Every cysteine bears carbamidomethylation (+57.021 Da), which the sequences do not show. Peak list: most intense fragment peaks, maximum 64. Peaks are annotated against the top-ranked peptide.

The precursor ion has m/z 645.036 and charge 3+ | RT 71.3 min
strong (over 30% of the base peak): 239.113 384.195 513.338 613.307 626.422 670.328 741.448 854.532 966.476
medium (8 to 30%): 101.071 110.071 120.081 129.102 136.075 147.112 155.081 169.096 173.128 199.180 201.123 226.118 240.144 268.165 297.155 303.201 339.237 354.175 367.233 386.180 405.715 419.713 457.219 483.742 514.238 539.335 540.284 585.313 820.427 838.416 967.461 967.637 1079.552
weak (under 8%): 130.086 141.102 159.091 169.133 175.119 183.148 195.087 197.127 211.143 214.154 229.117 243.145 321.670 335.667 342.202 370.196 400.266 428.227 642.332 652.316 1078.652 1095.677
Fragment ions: 147.112 (y1 +K) | 303.201 (y3 +GV) | 513.338 (y5 +PL) | 626.422 (y6 +L) | 741.448 (y7 +D) | 854.532 (y8 +L) | 1095.677 (y10 +QL) | 239.113 (b2 +TH) | 386.180 (b3 +F) | 457.219 (b4 +A) | 514.238 (b5 +G) | 613.307 (b6 +V) | 670.328 (b7 +G) | 335.667 (b7++) | 384.195 (b8++ +P) | 838.416 (b9 +A) | 419.713 (b9++) | 966.476 (b10 +Q) | 483.742 (b10++) | 1079.552 (b11 +L) | 540.284 (b11++) | 129.102 (y1-H2O) | 130.086 (y1-NH3) | 1078.652 (y10-NH3) | 539.335 (y10-H2O++) | 652.316 (b7-H2O) | 585.313 (a6) | 642.332 (a7) | 141.102 (int(PA-CO)) | 155.081 (int(GP)) | 169.096 (int(PA)) | 183.148 (int(LP-CO)) | 201.123 (int(LD-CO)) | 211.143 (int(LP)) | 226.118 (int(GPA)) | 229.117 (int(LD)) | 268.165 (int(PLG)) | 297.155 (int(PAQ)) | 342.202 (int(LLD)) | 354.175 (int(GPAQ)) | 367.233 (int(PLGV)) | 101.071 (Imm-Q) | 110.071 (Imm-H) | 120.081 (Imm-F)
Proposed peptide: THFAGVGPAQLLDLPLGVK
ID confidence: 99%
Not ruled out: none in contention
Modifications: none; Formula: C90H145N23O24; From protein: Fibrous sheath-interacting protein 2 (FSIP2, Q5CZC0); Location: 38-56; Taxon: Homo sapiens; Residues the ladder does not order: T1-H2, P15-L16, G17-V18

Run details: The sample analysed here came from Homo sapiens. The sample: material: ejaculated spermatozoa. The enzyme used for digestion was trypsin. Acquired with HCD fragmentation.